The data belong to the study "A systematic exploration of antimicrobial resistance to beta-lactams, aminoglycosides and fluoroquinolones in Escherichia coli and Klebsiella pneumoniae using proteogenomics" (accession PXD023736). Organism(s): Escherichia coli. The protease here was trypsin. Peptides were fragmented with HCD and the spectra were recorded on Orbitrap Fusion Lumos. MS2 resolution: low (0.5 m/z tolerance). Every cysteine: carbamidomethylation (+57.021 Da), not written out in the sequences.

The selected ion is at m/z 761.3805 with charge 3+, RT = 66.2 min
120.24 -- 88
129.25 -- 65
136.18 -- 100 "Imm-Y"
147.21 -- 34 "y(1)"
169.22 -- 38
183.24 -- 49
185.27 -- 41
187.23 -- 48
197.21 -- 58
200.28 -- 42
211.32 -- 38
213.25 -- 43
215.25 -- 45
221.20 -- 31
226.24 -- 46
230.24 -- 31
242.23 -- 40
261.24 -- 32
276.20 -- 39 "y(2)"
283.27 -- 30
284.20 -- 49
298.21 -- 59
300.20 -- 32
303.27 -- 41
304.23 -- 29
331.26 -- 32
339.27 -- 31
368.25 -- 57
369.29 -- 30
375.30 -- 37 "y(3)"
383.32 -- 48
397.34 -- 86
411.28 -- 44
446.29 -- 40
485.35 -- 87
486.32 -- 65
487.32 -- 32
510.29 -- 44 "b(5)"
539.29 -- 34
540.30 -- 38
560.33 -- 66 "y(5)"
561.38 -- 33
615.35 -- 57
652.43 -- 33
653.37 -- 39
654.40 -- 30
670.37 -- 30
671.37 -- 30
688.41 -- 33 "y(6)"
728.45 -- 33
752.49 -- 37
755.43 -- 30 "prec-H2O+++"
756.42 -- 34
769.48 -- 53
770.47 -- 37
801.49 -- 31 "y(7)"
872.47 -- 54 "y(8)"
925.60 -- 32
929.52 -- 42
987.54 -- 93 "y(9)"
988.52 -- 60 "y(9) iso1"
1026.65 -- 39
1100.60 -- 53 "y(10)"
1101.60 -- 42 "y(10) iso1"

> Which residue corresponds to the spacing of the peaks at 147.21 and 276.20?
The gap comes to 128.99. The residue that fits is glutamate (E), residue mass 129.04.

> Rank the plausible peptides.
{"YGM(+15.99)AACAVDNLIDALQGKVEK": "near certain, 99%"}

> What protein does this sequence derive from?
Glyoxylate/hydroxypyruvate reductase B (tkrA, P58220), residues 295 to 315.

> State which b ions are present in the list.
b5.

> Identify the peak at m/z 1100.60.
Peak m/z 1100.60 -> y(10): the last 10 residues (IDALQGKVEK), charge 1+.